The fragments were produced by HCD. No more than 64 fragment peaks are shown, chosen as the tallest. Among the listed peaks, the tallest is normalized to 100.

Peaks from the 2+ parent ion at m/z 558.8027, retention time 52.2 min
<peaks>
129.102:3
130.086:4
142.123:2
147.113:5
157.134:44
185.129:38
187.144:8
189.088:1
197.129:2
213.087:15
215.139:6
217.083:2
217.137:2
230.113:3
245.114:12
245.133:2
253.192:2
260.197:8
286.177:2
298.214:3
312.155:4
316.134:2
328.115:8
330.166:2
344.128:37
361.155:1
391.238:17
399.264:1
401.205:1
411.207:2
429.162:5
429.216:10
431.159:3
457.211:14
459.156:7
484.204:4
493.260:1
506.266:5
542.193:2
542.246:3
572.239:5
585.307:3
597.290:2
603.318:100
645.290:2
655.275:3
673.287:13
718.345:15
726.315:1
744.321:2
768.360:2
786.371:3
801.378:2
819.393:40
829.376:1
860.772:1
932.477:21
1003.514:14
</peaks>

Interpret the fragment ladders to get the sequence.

The precursor m/z of 558.8027 at charge 2+ translates to a neutral mass of 1115.591 Da.

The y ladder begins at 19.018 (water plus a proton) and is read from the C-terminus:
y1 147.113: +128.095 = K
y2 260.197: +113.084 = L/I
y3 391.238: +131.041 = M
y4 506.266: +115.028 = D
y5 603.318: +97.052 = P
y6 718.345: +115.027 = D
y7 819.393: +101.048 = T
y8 932.477: +113.084 = L/I
y9 1003.514: +71.037 = A
Remainder from the last y ion to MH+: 113.08 = L/I

b series | from N-terminus | start H+ (1.007):
b2 185.129: +184.122 = a gap that could be A + L/I
b3 298.214: +113.085 = L/I
b4 399.264: +101.050 = T

Matched to LAITDPDMIK, 1115.590 Da calc. The ladders do not distinguish L from I.

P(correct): 0.99
Peak annotations: y1 at 147.113, y2 at 260.197, y3 at 391.238, y4 at 506.266, y5 at 603.318, y6 at 718.345, y7 at 819.393, y8 at 932.477, y9 at 1003.514, b2 at 185.129, b3 at 298.214, b4 at 399.264, y1-18 at 129.102, y1-17 at 130.086, y5-18 at 585.307, y7-18 at 801.378, y9-18^2 at 493.260, a2 at 157.134, internal-IT-28 at 187.144, internal-TD-28 at 189.088, internal-IT-18 at 197.129, internal-DP at 213.087, internal-IT at 215.139, internal-TD at 217.083, internal-MI-28 at 217.137, internal-MI at 245.133, internal-AIT at 286.177, internal-ITD-18 at 312.155, internal-DPD at 328.115, internal-ITD at 330.166, internal-PDM at 344.128, internal-AITD at 401.205, internal-TDPD at 429.162, internal-PDMI at 457.211, internal-DPDM at 459.156